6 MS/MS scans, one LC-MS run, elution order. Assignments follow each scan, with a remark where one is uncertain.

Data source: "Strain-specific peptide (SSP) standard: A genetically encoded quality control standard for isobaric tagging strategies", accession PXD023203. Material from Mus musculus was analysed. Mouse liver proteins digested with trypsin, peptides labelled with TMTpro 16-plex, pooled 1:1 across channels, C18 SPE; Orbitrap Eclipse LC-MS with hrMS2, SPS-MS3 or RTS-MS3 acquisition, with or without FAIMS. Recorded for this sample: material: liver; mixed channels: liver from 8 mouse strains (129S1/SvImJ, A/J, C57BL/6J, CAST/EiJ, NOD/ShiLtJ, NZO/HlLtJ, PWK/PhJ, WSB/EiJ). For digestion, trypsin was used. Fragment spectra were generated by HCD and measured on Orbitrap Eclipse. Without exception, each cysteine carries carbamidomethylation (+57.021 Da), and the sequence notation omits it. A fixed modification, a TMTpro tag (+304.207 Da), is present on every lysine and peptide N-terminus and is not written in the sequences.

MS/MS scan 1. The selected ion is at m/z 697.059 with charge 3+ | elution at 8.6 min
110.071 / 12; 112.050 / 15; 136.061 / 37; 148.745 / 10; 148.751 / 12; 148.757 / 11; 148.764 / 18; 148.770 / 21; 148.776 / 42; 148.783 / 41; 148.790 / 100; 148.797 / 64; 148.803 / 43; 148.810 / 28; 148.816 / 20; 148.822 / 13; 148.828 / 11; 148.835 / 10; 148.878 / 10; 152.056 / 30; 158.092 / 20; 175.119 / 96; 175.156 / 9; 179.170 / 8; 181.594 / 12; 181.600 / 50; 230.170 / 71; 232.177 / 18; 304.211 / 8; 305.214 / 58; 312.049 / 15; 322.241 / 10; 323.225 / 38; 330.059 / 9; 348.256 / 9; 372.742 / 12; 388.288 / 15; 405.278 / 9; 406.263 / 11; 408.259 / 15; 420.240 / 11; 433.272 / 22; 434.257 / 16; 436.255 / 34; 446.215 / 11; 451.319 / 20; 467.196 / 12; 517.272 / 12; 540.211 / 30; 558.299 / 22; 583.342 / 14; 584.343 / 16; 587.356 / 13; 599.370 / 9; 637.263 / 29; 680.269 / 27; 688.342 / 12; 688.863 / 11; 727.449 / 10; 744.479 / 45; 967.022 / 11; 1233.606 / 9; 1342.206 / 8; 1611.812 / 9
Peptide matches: unidentified

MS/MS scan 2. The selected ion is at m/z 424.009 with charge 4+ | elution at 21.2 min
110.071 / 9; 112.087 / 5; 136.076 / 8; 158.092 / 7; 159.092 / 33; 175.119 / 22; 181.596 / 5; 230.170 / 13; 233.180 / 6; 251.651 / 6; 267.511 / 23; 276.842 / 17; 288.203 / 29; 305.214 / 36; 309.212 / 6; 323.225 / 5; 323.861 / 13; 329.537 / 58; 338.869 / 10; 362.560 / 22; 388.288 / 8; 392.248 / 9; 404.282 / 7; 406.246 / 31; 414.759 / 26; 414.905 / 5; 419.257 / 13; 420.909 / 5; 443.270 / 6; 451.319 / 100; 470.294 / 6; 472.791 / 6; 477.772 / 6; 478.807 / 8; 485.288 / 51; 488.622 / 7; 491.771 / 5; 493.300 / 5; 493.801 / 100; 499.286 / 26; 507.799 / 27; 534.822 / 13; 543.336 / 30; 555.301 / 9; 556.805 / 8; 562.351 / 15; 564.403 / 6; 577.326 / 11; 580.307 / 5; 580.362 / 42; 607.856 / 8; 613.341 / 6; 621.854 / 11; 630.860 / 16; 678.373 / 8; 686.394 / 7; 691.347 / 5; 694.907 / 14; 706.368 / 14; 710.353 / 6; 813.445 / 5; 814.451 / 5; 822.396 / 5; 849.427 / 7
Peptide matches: {"RRPGGWVEK": "more likely than not"}
Labelled peaks:
- 451.319: y1
- 580.362: y2
- 309.212: b2++
- 414.759: b5++
- 276.842: b5+++
- 507.799: b6++
- 338.869: b6+++
- 621.854: b8++
- 414.905: b8+++
- 562.351: y2-H2O
- 607.856: y8-H2O++
- 406.246: b5-NH3++
- 499.286: b6-NH3++
- 613.341: b8-NH3++
- 112.087: R-NH3 immonium
- 159.092: W immonium
- 305.214: cleaved tag

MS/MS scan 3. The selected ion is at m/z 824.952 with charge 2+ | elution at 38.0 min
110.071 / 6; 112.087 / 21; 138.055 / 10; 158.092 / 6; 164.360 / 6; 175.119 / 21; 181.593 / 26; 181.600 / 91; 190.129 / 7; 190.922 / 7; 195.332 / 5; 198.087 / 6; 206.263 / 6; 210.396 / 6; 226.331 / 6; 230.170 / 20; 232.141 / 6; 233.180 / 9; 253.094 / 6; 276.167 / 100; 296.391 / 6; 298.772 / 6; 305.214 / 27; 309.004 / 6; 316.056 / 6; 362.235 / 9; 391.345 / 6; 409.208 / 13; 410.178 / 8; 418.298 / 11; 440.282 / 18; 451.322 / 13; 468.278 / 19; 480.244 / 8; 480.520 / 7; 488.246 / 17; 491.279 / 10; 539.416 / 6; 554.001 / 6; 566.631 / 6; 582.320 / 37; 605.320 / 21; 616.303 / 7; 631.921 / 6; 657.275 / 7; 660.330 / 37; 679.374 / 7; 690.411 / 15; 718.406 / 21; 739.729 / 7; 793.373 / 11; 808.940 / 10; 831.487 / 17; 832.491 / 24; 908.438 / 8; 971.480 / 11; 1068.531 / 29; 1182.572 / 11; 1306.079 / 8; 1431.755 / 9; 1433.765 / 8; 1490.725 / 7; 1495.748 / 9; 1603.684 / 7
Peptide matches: none found

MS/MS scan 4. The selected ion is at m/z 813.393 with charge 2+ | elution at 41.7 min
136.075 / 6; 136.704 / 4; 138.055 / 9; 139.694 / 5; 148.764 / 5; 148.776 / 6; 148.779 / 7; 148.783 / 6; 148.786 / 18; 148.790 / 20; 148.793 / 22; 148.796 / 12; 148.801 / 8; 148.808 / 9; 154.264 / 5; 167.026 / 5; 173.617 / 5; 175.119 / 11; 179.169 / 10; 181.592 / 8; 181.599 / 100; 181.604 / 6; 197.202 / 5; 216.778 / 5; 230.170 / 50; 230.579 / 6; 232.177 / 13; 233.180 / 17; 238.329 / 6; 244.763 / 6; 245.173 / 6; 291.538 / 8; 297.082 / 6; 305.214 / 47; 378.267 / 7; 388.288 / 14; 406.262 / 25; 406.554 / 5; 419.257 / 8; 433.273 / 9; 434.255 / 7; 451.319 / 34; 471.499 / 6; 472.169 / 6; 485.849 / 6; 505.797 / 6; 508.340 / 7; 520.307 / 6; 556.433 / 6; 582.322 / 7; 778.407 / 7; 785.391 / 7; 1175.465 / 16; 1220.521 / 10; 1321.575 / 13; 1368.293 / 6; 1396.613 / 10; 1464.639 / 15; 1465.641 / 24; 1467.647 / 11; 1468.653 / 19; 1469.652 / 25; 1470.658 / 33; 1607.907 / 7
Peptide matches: unidentified

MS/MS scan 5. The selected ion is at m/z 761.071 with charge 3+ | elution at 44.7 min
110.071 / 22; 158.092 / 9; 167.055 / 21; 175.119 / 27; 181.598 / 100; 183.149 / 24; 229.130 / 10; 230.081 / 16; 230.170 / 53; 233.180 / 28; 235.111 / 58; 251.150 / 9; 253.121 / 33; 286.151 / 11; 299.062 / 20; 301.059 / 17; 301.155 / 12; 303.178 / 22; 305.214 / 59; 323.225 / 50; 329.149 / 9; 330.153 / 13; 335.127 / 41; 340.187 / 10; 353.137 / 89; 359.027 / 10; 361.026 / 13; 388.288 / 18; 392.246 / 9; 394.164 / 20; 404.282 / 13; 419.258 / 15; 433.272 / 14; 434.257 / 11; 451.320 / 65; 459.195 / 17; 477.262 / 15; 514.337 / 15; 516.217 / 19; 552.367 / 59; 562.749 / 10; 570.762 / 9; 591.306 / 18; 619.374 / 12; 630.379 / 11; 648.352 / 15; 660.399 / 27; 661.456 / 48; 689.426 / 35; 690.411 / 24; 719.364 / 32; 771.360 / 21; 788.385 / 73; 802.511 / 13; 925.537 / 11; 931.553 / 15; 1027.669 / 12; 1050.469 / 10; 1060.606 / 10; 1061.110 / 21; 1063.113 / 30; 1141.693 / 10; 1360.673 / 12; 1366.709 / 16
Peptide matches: unknown

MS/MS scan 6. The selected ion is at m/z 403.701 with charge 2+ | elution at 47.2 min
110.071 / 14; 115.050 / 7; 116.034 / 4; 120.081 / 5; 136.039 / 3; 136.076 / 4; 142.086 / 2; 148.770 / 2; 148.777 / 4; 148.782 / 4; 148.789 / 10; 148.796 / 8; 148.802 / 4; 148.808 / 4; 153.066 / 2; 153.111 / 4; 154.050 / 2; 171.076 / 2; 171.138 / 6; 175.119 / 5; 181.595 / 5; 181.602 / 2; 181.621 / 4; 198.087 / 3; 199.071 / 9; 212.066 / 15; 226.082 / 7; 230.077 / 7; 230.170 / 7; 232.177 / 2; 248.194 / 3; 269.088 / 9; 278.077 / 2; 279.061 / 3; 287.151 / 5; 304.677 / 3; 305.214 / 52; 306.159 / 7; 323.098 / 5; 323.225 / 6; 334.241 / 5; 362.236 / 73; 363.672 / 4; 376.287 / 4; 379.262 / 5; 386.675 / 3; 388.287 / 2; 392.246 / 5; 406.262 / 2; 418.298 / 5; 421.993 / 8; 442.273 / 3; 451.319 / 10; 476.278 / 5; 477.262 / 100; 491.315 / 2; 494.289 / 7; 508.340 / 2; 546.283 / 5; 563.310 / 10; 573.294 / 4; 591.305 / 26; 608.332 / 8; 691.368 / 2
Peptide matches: no confident match